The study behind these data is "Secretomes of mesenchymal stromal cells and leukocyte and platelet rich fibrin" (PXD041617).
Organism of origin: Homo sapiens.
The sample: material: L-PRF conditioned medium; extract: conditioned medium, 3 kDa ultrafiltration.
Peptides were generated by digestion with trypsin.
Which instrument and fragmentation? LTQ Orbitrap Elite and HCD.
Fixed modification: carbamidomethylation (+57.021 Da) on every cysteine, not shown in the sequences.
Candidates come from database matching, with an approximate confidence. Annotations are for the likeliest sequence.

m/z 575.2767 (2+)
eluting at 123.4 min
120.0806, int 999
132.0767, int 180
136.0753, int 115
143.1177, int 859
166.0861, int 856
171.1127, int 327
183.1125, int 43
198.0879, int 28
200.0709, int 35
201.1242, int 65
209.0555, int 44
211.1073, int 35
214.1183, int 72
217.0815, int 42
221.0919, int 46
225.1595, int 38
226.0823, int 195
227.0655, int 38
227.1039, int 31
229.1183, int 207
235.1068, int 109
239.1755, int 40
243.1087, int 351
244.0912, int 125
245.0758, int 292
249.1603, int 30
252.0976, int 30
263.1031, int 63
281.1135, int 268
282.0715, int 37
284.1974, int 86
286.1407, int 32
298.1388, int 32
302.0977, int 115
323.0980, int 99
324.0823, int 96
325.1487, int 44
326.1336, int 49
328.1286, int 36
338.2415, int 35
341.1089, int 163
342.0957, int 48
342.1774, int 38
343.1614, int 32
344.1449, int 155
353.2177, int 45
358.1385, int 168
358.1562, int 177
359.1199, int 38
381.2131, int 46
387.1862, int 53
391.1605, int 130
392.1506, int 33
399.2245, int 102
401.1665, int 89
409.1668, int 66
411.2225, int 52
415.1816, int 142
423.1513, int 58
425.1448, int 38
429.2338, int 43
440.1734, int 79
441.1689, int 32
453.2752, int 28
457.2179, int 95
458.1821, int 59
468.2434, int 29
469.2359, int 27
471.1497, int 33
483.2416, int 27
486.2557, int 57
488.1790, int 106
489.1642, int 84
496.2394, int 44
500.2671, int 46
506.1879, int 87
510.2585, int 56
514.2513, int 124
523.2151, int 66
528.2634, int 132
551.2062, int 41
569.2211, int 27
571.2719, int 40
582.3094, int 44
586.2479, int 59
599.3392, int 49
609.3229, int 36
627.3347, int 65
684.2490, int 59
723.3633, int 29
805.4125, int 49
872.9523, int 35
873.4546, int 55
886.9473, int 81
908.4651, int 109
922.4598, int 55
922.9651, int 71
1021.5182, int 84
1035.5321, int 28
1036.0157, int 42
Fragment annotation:
* 166.0861 = y1 +F
* 281.1135 = y2 +D
* 523.2151 = y4 +NQ
* 171.1127 = b2 +GL
* 284.1974 = b3 +I
* 399.2245 = b4 +D
* 528.2634 = b5 +E
* 627.3347 = b6 +V
* 263.1031 = y2-H2O
* 391.1605 = y3-H2O
* 506.1879 = y4-NH3
* 381.2131 = b4-H2O
* 510.2585 = b5-H2O
* 609.3229 = b6-H2O
* 723.3633 = b7-H2O
* 143.1177 = a2
* 599.3392 = a6
* 201.1242 = internal ID-CO
* 214.1183 = internal VN
* 217.0815 = internal DE-CO
* 227.0655 = internal DE-H2O
* 229.1183 = internal ID
* 243.1087 = internal NQ
* 244.0912 = internal QD
* 245.0758 = internal DE
* 325.1487 = internal EVN-H2O
* 326.1336 = internal DEV-H2O
* 342.1774 = internal VNQ
* 343.1614 = internal EVN
* 344.1449 = internal DEV
* 358.1385 = internal NQD
* 120.0806 = immonium F
Candidate peptides:
1. GLIDEVNQDF, 0.99
Chemical formula: C50H76N12O19
Calculated mass: 1148.5350 Da
Bonds covered: 7 of 9
Protein: Fibrinogen alpha chain (FGA, P02671)
Species: Homo sapiens
Specificity: one end was not made by the enzyme